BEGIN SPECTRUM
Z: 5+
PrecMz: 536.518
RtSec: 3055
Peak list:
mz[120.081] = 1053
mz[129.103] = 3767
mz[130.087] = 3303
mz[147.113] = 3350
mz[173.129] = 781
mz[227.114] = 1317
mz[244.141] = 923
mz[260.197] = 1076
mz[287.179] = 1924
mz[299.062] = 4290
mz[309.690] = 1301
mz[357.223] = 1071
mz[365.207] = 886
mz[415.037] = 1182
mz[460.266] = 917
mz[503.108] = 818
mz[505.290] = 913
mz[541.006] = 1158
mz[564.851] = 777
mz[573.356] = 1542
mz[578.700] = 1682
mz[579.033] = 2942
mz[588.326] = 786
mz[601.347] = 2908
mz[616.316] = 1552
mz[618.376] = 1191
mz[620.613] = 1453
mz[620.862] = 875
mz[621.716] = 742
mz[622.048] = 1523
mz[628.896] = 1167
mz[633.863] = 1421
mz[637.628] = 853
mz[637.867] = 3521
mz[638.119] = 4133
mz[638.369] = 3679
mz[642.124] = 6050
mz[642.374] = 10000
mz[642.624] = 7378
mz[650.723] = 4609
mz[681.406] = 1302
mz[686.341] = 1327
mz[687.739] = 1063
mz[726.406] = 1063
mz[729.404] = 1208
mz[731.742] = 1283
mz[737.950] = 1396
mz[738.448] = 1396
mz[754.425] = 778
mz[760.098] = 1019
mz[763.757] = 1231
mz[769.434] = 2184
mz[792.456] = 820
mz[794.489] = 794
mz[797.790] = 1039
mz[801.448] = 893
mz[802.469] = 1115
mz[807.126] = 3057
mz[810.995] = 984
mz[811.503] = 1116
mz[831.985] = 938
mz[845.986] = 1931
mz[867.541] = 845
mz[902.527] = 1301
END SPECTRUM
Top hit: LSRPFQSEIFAKRAYRELLLLK (very likely, 90%)
Formula: C125H204N34O31
Theoretical neutral mass: 2677.5432 Da
From protein: Mitogen-activated protein kinase 13 (MAPK13, O15264)
Location: 56-77
Precursor neutral mass: 2677.554 Da
Order not shown by the fragments: L1-R3, P4-F5, F10-L18
Identified fragments:
650.723 y16+++
129.103 y1-H2O
147.113 y1
130.087 y1-NH3
807.126 b20+++
579.033 y14+++ iso1
601.347 b5
769.434 b19+++
578.700 y14+++
573.356 a5
622.048 y15+++ iso1
731.742 b18+++
729.404 b6
628.896 y10-H2O++
541.006 y13+++
811.503 y13++ iso1
260.197 y2
357.223 b3
120.081 imm F
810.995 y13++
365.207 b6++
867.541 y14++
173.129 a2
621.716 y15+++

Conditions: The sample was sourced from Homo sapiens. Protease used: trypsin. Tandem mass spectra were obtained by HCD.